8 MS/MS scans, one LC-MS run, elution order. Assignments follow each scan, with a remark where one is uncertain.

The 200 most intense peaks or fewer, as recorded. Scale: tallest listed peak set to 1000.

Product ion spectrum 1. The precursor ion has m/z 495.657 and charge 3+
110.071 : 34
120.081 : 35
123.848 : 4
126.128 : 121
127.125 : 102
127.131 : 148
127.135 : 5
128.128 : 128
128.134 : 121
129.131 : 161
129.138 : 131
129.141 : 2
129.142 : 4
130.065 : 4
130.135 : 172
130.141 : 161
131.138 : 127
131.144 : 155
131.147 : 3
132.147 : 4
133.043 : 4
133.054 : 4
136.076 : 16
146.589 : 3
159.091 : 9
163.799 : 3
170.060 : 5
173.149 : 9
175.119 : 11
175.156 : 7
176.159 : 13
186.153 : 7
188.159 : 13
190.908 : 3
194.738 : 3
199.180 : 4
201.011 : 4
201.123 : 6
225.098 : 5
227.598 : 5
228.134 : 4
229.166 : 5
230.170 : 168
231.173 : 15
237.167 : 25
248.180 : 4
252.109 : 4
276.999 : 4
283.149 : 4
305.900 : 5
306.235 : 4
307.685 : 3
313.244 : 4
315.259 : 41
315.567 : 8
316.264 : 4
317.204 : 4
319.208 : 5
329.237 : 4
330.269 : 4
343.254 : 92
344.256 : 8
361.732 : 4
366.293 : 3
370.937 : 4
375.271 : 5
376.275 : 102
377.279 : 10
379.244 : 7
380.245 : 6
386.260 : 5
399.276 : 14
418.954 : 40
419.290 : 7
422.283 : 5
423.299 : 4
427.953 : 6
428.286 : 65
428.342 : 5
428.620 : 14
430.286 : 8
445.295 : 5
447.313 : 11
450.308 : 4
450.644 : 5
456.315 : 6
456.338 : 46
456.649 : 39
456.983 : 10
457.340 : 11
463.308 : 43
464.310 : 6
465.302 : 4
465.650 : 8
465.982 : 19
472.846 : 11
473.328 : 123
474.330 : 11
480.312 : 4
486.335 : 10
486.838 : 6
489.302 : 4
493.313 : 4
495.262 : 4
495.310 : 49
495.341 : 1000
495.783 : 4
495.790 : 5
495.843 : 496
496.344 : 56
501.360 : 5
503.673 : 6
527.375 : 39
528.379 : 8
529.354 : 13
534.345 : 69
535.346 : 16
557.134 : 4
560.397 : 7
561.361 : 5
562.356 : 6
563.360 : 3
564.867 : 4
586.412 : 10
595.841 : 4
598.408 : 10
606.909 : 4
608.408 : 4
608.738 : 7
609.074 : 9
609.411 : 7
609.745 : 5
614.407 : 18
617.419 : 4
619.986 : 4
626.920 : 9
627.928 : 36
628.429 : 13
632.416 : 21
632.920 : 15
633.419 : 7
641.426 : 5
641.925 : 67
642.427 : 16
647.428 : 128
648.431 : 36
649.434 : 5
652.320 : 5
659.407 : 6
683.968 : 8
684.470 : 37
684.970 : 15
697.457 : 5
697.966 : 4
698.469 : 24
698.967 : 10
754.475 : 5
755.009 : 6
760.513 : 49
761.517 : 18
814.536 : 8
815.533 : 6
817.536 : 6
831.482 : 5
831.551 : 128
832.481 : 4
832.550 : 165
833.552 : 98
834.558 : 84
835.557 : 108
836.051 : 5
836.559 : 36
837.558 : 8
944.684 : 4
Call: unassigned

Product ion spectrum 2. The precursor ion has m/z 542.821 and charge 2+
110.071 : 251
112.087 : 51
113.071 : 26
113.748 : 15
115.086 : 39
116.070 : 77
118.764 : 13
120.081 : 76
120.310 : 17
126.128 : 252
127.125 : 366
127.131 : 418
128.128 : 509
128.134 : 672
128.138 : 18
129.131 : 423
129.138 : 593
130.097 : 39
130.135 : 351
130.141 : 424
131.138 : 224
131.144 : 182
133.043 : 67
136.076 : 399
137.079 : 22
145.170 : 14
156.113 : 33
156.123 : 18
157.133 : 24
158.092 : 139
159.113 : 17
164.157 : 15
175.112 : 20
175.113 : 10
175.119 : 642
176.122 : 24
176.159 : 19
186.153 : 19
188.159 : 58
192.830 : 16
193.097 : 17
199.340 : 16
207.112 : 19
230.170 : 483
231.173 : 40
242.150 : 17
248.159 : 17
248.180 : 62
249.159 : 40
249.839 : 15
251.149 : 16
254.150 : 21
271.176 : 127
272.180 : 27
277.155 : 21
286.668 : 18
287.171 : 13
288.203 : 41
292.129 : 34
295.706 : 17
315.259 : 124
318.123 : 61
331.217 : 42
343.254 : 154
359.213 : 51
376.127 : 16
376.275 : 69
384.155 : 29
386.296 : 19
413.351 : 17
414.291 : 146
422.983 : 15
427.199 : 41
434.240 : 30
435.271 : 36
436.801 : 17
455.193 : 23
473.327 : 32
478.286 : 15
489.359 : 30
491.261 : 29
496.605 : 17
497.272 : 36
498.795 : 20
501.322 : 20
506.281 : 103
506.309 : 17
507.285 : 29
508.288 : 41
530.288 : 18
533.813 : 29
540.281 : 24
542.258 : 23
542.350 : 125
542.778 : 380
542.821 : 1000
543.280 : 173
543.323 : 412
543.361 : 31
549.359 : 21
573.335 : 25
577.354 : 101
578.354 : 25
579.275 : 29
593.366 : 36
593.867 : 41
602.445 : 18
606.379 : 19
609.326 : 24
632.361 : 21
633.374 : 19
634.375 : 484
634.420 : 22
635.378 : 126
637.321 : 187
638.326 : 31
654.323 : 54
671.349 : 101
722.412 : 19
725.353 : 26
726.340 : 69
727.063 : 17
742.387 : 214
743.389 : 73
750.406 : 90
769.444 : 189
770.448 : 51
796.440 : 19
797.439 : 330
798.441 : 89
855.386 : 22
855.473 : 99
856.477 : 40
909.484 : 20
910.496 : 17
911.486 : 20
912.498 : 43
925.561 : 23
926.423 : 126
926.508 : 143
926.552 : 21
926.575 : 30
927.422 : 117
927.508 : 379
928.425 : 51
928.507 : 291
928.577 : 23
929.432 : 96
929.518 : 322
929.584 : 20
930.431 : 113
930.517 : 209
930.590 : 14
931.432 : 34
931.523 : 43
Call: [+229.1629]-LSFGYIR (prob. 40%)
Fragment matches: y1 = 175.119 | y2 = 288.203 | y4 = 508.288 | y6 = 742.387 | b1 = 343.254 | b3 = 577.354 | b4 = 634.375 | b5 = 797.439 | y1-NH3 = 158.092 | y2-NH3 = 271.176 | y3-NH3 = 434.240 | y4-NH3 = 491.261 | a1 = 315.259 | a3 = 549.359 | a4 = 606.379 | a5 = 769.444 | precursor-H2O++ = 533.813 | precursor++ = 542.821 | internal-SFG = 292.129 | internal-SFGY = 455.193 | immonium R-NH3 = 112.087 | immonium F = 120.081 | immonium Y = 136.076 | cleaved tag = 230.170 | reporter = 126.128 | reporter = 127.125 | reporter = 127.131 | reporter = 128.128 | reporter = 128.134 | reporter = 128.138 | reporter = 129.131 | reporter = 129.138 | reporter = 130.135 | reporter = 130.141 | reporter = 131.138 | reporter = 131.144 | immonium Y iso1 = 137.079 | y1 iso1 = 176.122 | cleaved tag iso1 = 231.173 | y2-NH3 iso1 = 272.180 | precursor++ iso1 = 543.323 | b3 iso1 = 578.354 | b4 iso1 = 635.378 | y6 iso1 = 743.389 | a5 iso1 = 770.448 | b5 iso1 = 798.441

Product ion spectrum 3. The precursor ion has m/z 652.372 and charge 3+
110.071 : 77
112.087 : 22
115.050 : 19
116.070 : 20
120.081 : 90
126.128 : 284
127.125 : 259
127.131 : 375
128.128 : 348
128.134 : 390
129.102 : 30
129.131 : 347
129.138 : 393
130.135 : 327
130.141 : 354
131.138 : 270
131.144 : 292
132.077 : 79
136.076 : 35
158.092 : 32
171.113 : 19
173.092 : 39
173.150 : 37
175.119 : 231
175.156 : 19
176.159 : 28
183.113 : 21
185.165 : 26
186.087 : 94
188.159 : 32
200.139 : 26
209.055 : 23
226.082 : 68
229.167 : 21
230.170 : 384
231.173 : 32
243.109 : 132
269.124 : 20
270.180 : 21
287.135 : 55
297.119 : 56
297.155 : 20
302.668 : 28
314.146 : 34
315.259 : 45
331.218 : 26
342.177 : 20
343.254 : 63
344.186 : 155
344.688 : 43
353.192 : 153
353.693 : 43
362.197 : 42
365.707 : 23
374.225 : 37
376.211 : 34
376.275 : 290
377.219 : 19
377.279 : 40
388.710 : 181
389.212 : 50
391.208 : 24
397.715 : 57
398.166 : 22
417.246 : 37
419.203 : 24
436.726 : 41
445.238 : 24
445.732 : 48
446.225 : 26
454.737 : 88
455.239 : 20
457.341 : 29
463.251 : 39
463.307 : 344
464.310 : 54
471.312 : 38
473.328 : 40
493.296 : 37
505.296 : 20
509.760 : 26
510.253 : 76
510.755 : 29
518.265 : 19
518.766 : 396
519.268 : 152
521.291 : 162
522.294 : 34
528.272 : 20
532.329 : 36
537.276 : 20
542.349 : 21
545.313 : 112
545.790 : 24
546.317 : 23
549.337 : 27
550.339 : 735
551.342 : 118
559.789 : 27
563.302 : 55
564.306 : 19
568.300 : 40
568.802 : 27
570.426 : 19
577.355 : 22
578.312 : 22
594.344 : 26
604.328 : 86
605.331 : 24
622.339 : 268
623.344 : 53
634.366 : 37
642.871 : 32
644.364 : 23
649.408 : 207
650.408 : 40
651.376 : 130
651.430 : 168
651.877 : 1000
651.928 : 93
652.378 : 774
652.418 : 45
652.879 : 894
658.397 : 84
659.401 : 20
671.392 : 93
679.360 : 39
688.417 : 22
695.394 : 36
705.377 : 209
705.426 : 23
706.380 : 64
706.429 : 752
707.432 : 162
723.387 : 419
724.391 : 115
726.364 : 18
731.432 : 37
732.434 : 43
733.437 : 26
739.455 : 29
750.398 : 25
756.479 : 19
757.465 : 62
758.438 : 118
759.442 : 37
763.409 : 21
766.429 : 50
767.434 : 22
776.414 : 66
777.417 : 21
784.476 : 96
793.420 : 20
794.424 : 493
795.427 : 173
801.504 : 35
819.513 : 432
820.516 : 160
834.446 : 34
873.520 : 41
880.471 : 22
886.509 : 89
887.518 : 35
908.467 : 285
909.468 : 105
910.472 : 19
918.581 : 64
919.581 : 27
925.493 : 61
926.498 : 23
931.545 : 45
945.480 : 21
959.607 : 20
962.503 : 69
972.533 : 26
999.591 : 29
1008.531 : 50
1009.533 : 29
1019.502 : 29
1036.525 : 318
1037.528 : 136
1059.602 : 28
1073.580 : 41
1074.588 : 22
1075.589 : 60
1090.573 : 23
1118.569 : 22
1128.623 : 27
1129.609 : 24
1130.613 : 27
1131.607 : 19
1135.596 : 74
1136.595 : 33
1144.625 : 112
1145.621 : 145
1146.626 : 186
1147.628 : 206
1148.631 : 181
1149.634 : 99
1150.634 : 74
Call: no peptide assigned
Several fragments fit a peptide of similar m/z: [+229.1629]-LQAEIFQAR, 2+, precursor 652.88. Ions: y1 = 175.119 | b2 = 471.312 | b3 = 542.349 | y5 = 634.366 | b4 = 671.392 | y6 = 763.409 | b5 = 784.476 | y7 = 834.446 | b6 = 931.545 | y8 = 962.503 | b7 = 1059.602

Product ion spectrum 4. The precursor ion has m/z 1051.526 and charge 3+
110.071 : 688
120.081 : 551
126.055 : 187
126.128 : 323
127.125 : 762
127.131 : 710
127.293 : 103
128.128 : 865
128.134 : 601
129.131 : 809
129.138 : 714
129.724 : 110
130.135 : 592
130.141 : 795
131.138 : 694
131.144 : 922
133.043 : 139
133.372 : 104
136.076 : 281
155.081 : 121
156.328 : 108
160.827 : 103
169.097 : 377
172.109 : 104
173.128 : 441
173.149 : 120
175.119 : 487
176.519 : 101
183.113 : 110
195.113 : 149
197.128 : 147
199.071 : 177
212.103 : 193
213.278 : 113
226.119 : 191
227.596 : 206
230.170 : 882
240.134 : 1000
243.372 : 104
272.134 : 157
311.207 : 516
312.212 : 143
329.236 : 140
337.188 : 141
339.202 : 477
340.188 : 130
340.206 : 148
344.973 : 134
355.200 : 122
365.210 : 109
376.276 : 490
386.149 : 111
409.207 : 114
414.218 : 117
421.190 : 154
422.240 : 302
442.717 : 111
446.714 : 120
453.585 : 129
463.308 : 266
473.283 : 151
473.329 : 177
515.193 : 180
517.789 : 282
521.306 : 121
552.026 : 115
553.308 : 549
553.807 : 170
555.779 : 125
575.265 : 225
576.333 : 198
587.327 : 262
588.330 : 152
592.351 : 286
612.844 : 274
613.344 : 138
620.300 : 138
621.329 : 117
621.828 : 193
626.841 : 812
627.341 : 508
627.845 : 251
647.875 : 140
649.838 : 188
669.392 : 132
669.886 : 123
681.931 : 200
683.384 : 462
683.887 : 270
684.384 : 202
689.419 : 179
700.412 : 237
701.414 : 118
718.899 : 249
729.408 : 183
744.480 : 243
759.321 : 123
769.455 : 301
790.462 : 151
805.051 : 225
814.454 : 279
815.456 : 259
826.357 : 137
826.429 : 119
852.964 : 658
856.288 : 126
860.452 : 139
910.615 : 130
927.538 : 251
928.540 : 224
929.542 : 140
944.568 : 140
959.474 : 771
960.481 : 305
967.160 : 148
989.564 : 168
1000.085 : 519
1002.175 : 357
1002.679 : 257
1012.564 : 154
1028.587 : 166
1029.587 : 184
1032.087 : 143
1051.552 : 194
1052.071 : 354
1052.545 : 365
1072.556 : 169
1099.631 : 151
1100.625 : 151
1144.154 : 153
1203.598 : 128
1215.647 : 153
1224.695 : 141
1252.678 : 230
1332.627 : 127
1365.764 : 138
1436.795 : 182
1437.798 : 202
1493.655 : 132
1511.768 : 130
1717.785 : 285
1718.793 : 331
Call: no reliable match

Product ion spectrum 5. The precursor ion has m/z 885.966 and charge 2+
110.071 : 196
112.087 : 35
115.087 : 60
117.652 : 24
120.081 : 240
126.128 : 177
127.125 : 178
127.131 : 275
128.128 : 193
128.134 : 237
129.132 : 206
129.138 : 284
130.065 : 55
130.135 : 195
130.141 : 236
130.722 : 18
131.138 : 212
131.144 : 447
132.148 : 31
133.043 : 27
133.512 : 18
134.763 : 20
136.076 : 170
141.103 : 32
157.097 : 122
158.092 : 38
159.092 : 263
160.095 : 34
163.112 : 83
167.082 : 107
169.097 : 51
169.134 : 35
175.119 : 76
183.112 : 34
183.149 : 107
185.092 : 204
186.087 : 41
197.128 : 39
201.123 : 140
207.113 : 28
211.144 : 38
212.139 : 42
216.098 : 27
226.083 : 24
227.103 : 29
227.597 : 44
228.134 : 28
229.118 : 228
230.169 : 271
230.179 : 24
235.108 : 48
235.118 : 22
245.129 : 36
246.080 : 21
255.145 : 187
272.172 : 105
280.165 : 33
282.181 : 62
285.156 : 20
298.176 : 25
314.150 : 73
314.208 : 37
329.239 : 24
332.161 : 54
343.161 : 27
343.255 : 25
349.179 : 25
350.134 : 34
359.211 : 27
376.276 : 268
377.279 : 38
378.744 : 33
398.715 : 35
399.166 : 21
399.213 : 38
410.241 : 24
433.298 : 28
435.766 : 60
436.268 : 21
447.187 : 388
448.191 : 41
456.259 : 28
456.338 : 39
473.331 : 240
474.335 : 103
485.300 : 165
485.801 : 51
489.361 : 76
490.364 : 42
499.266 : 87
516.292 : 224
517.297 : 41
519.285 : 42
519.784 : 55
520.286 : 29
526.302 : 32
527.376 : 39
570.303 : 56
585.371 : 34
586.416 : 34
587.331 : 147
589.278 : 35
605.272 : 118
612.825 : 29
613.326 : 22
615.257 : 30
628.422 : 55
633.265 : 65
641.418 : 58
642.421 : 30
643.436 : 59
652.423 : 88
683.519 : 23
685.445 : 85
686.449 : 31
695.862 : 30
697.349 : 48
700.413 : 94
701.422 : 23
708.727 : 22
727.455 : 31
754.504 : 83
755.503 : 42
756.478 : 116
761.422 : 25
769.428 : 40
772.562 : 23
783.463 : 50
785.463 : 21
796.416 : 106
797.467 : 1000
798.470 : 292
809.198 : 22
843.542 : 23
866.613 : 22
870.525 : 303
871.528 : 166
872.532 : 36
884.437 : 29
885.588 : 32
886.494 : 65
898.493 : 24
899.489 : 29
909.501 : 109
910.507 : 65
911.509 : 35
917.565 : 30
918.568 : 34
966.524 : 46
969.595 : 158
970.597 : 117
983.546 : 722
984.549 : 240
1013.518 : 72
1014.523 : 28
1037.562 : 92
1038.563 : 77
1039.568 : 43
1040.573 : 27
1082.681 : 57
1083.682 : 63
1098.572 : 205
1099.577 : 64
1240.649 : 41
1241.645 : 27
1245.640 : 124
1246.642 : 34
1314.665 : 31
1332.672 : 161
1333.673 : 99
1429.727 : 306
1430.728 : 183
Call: no peptide assigned

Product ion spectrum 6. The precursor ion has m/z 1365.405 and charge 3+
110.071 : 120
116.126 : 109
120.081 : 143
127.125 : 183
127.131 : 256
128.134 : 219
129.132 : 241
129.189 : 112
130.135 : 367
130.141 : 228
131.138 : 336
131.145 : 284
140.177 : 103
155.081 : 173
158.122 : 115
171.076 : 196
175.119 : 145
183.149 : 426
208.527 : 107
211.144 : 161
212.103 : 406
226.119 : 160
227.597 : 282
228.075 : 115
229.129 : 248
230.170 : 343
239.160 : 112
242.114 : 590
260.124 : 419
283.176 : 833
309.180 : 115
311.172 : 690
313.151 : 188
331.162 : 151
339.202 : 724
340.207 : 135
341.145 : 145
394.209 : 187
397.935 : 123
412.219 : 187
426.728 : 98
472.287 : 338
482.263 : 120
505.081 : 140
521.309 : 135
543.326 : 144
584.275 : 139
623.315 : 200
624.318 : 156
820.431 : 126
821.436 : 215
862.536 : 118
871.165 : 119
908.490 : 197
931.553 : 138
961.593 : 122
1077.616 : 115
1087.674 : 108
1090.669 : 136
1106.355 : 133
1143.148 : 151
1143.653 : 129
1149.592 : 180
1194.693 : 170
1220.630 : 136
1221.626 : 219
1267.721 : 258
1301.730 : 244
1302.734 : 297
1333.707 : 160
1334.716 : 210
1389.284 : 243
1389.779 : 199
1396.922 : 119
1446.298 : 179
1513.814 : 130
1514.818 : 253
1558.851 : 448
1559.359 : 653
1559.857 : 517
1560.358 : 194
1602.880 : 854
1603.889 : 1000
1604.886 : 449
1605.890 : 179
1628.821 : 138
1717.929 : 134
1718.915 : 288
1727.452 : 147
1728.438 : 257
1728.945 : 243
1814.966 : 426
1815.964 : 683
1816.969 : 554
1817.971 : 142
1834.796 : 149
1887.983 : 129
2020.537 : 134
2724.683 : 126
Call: no confident match

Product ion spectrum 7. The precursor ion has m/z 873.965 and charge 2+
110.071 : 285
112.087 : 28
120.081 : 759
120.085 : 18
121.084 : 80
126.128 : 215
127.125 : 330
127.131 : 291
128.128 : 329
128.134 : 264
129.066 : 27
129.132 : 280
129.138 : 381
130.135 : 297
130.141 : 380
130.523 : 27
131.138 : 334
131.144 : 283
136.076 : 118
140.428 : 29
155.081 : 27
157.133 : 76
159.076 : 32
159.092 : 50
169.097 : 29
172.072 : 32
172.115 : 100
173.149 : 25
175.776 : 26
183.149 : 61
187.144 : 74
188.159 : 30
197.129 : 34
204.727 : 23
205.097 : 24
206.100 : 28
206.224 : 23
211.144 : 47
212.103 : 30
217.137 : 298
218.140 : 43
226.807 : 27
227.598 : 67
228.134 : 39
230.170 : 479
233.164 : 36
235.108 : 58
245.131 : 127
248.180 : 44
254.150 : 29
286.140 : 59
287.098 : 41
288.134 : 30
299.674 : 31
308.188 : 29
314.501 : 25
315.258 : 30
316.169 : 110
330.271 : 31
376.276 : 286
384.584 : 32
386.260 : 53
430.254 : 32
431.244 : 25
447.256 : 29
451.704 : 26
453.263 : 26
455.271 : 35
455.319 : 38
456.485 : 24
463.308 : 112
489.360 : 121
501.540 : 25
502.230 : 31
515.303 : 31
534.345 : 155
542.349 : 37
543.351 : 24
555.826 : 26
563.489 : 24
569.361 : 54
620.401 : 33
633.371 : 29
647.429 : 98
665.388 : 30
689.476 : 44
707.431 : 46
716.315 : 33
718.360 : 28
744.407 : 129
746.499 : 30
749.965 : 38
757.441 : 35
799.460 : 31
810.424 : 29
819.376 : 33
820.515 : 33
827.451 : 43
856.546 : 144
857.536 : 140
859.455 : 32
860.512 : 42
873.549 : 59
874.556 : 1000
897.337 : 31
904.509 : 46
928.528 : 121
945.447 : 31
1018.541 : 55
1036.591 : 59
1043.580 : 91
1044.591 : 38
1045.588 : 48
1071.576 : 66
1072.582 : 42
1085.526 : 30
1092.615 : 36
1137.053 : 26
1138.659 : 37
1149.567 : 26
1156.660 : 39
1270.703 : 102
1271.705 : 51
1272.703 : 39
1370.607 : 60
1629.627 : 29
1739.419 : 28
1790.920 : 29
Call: not identified
Several fragments fit a peptide of similar m/z: [+229.1629]-DLGTQLAPIIQEFFHSEQYR, 3+, precursor 874.46. Ions: b3 = 515.303 | b5 = 744.407 | y6 = 819.376 | b7 = 928.528 | y10 = 1370.607

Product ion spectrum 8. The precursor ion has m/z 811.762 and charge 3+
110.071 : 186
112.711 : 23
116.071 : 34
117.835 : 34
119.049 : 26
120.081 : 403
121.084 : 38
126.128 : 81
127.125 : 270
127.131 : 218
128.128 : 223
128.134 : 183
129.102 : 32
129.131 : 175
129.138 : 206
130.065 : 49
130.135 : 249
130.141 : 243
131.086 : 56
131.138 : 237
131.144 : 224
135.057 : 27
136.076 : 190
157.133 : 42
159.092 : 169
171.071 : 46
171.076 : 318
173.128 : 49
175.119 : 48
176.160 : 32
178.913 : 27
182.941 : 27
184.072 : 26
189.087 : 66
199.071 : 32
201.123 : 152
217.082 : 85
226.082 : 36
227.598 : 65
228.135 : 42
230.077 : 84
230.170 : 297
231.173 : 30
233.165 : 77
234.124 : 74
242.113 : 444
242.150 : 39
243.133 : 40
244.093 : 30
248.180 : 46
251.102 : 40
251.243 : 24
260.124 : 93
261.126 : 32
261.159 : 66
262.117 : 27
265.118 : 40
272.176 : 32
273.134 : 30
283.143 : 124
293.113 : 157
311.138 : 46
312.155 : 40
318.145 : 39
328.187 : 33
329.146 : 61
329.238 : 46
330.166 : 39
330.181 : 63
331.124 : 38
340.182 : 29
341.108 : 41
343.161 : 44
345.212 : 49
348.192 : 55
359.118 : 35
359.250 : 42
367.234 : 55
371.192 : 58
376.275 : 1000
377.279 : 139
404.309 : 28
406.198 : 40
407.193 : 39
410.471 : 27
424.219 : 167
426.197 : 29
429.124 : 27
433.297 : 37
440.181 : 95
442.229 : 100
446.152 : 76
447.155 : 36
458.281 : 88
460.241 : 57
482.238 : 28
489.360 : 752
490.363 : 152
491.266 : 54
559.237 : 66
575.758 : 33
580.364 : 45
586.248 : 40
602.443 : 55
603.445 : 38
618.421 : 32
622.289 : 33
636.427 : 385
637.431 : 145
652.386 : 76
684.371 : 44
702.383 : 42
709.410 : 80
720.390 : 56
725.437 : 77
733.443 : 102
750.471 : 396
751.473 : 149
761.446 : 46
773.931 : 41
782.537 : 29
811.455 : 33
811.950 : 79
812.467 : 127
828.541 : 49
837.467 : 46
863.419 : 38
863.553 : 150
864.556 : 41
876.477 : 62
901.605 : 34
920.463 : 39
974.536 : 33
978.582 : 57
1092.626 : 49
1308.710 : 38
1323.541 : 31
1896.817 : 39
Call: no confident match

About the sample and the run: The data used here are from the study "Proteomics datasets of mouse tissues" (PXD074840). This sample is of Mus musculus origin. Tissue-resolved proteome and N-glycoproteome atlas of adult male and female C57BL/6N mice across many tissues. Each tissue was analysed as a TMT 11-plex set of five males and five females plus a pooled reference. The protease here was trypsin. Acquired on Orbitrap Exploris 240 with HCD.